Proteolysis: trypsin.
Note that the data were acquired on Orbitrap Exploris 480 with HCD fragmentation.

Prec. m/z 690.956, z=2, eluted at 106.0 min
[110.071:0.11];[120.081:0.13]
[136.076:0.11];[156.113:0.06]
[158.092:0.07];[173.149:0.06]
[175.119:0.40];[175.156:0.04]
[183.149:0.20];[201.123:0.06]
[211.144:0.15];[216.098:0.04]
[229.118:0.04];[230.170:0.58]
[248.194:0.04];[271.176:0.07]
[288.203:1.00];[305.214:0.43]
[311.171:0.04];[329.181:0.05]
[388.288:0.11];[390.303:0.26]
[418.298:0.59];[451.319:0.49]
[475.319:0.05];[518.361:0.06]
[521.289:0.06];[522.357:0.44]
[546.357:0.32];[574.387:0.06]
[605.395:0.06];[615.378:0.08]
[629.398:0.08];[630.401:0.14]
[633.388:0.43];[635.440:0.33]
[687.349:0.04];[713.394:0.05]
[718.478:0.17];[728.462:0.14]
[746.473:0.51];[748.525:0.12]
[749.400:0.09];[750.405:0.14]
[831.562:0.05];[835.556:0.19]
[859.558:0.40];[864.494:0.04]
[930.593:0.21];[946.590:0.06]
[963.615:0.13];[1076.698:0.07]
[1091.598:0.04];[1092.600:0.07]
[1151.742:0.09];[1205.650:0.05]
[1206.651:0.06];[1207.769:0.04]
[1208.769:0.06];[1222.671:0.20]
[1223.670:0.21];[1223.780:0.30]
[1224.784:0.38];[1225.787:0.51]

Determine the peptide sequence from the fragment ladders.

Since the precursor at m/z 690.956 has charge 2+, its neutral mass is 1379.897 Da.

Reading the y ions from the C-terminus, with water plus a proton (19.018) as the start:
y1 451.319: +432.301 = K(+304.21)
y2 522.357: +71.038 = A
y3 635.440: +113.083 = L/I
y4 748.525: +113.085 = L/I
y5 835.556: +87.031 = S
y6 963.615: +128.059 = Q
What remains between the final y ion and the whole peptide (MH+)? 417.29 = L/I with the terminal +304.21

In the b series, reading runs from the N-terminus and begins at a proton (1.007):
b1 418.298: +417.291 = L/I with the terminal +304.21
b2 546.357: +128.059 = Q
b3 633.388: +87.031 = S
b4 746.473: +113.085 = L/I
b5 859.558: +113.085 = L/I
b6 930.593: +71.035 = A
From the last b ion to the whole peptide (MH+ - H2O): 432.30 = K(+304.21)

The matched peptide reads (+304.21)-LQSLLAK(+304.21) and has a calculated mass of 1379.900 Da. Note that the steps do not separate L from I.

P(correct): 99%
Annotation:
201.123 → int(SL)
216.098 → int(QS)
305.214 → tag ion
311.171 → int(QSL-H2O)
329.181 → int(QSL)
390.303 → a1
418.298 → b1
451.319 → y1
518.361 → a2
522.357 → y2
546.357 → b2
605.395 → a3
615.378 → b3-H2O
633.388 → b3
635.440 → y3
718.478 → a4
728.462 → b4-H2O
746.473 → b4
748.525 → y4
831.562 → a5
835.556 → y5
859.558 → b5
930.593 → b6
946.590 → y6-NH3
963.615 → y6